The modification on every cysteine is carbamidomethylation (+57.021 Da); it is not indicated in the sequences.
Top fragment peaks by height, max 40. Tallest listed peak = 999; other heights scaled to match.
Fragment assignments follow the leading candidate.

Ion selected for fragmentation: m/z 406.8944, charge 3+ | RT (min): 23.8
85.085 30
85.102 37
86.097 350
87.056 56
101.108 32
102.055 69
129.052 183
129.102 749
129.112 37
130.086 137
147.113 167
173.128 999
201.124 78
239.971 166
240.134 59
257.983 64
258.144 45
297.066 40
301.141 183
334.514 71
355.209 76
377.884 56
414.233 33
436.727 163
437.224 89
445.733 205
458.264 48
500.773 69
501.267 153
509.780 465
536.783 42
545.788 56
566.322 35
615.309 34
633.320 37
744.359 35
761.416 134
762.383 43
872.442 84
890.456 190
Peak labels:
147.11 → y1 +K
761.42 → y6
890.46 → y7 +E
445.73 → y7^2+
509.78 → y8^2+ +K
566.32 → y9^2+ +L
377.88 → y9^3+
201.12 → b2 +SL
458.26 → b4 +KE
536.78 → b9^2+
129.10 → y1-H2O
130.09 → y1-NH3
258.14 → y2-H2O
872.44 → y7-H2O
436.73 → y7-H2O^2+
437.22 → y7-NH3^2+
500.77 → y8-H2O^2+
501.27 → y8-NH3^2+
173.13 → a2
86.10 → imm(L/I)
101.11 → imm(K)
102.06 → imm(E)
129.11 → imm(R)
Candidate peptides:
1. SLKESERLEK (0.99)
PTMs: none; Molecular formula: C51H91N15O19; Bonds covered: 5 of 9; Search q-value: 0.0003; Precursor neutral mass: 1217.661 Da

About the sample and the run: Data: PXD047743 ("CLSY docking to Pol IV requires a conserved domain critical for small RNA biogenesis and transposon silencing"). Sample origin: Arabidopsis thaliana. Protein cleavage by trypsin. Instrument = Q Exactive.